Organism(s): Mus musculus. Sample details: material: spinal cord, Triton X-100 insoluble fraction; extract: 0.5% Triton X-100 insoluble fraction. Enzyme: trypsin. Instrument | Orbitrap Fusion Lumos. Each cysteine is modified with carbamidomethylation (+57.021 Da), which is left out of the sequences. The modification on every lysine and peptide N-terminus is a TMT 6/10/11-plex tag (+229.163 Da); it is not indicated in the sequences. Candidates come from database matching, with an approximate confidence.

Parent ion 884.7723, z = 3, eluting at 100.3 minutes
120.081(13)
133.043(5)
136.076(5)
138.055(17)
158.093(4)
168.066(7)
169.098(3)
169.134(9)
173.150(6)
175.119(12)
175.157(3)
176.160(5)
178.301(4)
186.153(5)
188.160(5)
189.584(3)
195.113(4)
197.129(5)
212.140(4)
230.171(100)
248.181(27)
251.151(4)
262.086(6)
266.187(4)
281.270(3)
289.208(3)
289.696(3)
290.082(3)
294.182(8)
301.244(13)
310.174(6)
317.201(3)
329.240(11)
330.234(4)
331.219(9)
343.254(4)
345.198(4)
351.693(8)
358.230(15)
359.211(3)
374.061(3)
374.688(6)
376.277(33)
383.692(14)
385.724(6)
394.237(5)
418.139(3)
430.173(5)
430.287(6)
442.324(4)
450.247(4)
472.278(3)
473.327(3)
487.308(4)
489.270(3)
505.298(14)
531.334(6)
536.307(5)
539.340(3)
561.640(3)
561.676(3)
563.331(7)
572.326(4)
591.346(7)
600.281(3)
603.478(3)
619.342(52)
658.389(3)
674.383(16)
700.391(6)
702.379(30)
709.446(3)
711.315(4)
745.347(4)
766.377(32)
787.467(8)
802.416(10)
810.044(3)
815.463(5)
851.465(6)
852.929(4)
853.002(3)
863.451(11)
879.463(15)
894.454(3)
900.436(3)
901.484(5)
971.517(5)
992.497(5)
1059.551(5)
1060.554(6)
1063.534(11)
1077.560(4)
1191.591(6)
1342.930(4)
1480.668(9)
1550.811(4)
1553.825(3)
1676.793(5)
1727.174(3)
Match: QFNM[Oxidation]IPPVCEQAEYHLFQR
Certainty: almost certain
PTMs: oxidation on M4; Molecular formula: C116[13C]4H179N30[15N]O33S2; Error: +4.6 ppm; Share of listed intensity explained: 49%; Backbone bonds with an ion: 15 of 18; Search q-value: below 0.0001; Species: Mus musculus; Observed mass: 2651.295 Da; Order taken from the database: P7-V8, C9-E10, F17-Q18
Assigned peaks:
y1: 175.12
y3: 450.25
y4: 563.33
y5: 700.39
y6: 863.45
y7: 992.50
y8: 1063.53
y9: 1191.59
y11: 1480.67
y13: 1676.79
b1: 358.23
b2: 505.30
b3: 619.34
b4: 766.38
b5: 879.46
y1-NH3: 158.09
b4-CH4SO: 702.38
b5-CH4SO: 815.46
a1: 330.23
a3: 591.35
a5: 851.47
internal PPV: 294.18
internal CEQ: 418.14
internal EYH: 430.17
internal PPVCEQ: 711.32
immonium F: 120.08
immonium C(cam): 133.04
immonium Y: 136.08
tag ion: 230.17